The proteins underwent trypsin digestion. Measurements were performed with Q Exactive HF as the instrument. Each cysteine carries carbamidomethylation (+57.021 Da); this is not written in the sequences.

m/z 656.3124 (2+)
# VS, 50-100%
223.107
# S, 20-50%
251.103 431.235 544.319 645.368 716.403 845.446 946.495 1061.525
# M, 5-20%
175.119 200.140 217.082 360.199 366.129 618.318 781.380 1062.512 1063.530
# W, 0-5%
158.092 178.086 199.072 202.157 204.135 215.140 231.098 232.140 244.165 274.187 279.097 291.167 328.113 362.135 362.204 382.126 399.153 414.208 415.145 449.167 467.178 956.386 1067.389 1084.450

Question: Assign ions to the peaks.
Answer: 175.12 = y1 | 232.14 = y2 | 360.20 = y3 | 431.24 = y4 | 544.32 = y5 | 645.37 = y6 | 716.40 = y7 | 845.45 = y8 | 946.50 = y9 | 1061.53 = y10 | 251.10 = b2 | 366.13 = b3 | 467.18 = b4 | 158.09 = y1-17 | 414.21 = y4-17 | 449.17 = b4-18 | 223.11 = a2 | 199.07 = DT-18 internal | 215.14 = TI internal | 217.08 = DT internal | 231.10 = TE internal | 279.10 = YD internal

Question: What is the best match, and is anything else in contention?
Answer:
1. SYDTEATIAQGR [very strong]

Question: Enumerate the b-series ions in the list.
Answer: b2, b3 and b4.

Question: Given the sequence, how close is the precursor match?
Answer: The computed m/z is 656.3124; the error is therefore 0.0 ppm.